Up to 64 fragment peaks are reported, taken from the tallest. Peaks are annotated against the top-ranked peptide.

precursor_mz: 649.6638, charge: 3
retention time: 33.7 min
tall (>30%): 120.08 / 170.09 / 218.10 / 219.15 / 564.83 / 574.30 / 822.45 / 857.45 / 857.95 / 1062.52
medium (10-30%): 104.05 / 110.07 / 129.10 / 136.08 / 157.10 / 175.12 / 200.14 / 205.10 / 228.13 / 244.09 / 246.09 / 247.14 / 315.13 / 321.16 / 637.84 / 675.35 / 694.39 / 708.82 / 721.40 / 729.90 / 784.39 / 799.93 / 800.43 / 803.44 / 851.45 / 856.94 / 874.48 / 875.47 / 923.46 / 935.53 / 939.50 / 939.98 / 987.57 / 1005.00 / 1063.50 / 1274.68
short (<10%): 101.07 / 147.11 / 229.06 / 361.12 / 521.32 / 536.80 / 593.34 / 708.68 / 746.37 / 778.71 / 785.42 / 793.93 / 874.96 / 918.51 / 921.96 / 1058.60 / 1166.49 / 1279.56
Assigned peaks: 101.07 is Q immonium, 104.05 is M immonium, 129.10 is y1-H2O, 147.11 is y1, 218.10 is a2, 229.06 is b2-NH3, 246.09 is b2, 315.13 is int. DQA, 321.16 is y2, 361.12 is b3, 574.30 is y5, 637.84 is y12++, 675.35 is y6, 694.39 is y13++, 729.90 is y14++, 793.93 is y15++, 803.44 is y7, 851.45 is y16++, 874.48 is y8, 987.57 is y9, 1058.60 is y10, 1274.68 is y12
Suggested sequence: NMDQAISEALAKTPGVC(pam)K, probability 90%
Mods: propionamide on C17
Elemental formula: C81H139N23O28S2
Mass error: +4.8 ppm
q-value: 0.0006
Protein: Uncharacterized protein (Amuc_1599, B2ULN2)
Protein's organism: Akkermansia muciniphila

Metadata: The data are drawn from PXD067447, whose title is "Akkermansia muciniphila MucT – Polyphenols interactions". The sample derives from Akkermansia muciniphila ATCC BAA-835. Recorded for this sample: strain: MucT (ATCC BAA-835); material: cells; medium: basal medium; treatment: vehicle control; time: 12 h. The digesting enzyme was trypsin. Setup: Orbitrap Exploris 480, HCD.